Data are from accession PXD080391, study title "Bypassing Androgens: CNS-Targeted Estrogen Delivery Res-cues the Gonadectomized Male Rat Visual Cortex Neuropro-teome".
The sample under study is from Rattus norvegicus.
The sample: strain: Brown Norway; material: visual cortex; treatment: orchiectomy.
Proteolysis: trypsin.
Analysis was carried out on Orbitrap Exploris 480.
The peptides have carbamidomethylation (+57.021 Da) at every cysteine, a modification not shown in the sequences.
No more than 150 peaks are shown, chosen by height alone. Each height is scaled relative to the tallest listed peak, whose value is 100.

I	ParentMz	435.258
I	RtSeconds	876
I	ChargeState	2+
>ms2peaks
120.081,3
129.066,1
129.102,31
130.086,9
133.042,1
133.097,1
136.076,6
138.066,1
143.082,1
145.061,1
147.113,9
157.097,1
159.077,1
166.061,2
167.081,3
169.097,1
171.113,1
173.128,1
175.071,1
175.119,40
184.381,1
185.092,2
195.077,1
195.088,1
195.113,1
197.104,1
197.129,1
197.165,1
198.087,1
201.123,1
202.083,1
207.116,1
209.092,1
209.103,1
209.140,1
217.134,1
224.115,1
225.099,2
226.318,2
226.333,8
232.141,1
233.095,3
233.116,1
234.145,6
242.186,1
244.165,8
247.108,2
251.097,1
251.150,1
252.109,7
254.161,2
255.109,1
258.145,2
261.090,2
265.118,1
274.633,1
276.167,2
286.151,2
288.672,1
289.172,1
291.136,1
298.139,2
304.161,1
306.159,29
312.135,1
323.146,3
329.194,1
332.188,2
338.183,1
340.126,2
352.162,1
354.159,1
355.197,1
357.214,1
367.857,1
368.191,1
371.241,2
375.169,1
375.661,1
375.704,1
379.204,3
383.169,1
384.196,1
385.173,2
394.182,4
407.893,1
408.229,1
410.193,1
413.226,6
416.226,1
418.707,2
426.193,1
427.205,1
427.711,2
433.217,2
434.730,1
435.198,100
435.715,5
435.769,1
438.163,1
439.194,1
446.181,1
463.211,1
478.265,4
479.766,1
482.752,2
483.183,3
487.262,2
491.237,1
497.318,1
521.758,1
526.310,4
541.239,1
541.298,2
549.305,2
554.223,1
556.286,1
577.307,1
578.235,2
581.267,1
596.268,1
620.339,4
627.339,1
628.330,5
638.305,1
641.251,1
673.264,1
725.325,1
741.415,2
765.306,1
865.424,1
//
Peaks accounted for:
147.113: y1 +K
244.165: y2 +P
541.298: y5 +PAE
628.330: y6 +S
741.415: y7 +L
242.186: b2 +KL
129.102: y1-H2O
130.086: y1-NH3
355.197: y3-H2O
298.139: internal-PAE
385.173: internal-SPAE
Ranked matches:
1) KLSPAEPK, 99%
Theoretical neutral mass: 868.5018 Da; Cleavages seen: 5 of 7; Taxon: Rattus norvegicus; Stretches of unproven order: P4-E6
Further peaks fit a co-eluting peptide: NHAAPFSK, 2+, precursor 436.22. Ions: y2 234.145, b2 252.109, b3 323.146, b4 394.182, y4 478.265, b5 491.237, y5 549.305, y6 620.339, b6 638.305